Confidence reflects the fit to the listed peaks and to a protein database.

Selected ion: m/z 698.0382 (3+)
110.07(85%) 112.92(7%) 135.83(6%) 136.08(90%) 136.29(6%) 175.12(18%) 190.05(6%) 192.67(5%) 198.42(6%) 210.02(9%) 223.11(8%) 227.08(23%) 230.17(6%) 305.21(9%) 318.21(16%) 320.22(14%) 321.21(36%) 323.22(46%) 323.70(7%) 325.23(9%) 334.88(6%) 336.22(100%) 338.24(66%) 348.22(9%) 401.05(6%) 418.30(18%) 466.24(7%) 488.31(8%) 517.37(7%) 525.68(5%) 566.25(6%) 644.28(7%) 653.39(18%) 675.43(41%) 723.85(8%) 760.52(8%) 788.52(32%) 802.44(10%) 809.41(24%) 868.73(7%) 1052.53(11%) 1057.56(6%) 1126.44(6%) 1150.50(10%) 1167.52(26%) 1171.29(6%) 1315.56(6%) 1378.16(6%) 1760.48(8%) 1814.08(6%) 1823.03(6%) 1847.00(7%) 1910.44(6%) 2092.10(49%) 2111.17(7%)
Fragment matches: y1+ at 175.12, y3+ at 466.24, y6+ at 809.41, y9+ at 1167.52, b1+ at 418.30, b2+ at 517.37, b4+ at 675.43, b5+ at 788.52, y9-NH3+ at 1150.50, y10-NH3++ at 644.28, a5+ at 760.52, p+ at 2092.10, imm(H) at 110.07, imm(Y) at 136.08, tag ion at 305.21
Candidate peptides:
1. (tmtpro)-LVTGIHNEDTIEQYR (confidence 99%)
Modified residues: a TMTpro tag on the N-terminus
Formula: C85[13C]7H147N23[15N]2O30
Calculated monoisotopic mass: 2091.0921 Da
Error: +0.3 ppm
Explained intensity: 44%
Neutral mass: 2091.093 Da

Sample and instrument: Proteolysis was carried out with trypsin. Instrument: Orbitrap Exploris 480. Fragment m/z values are singly charged equivalents where a charge could be assigned, and as recorded otherwise.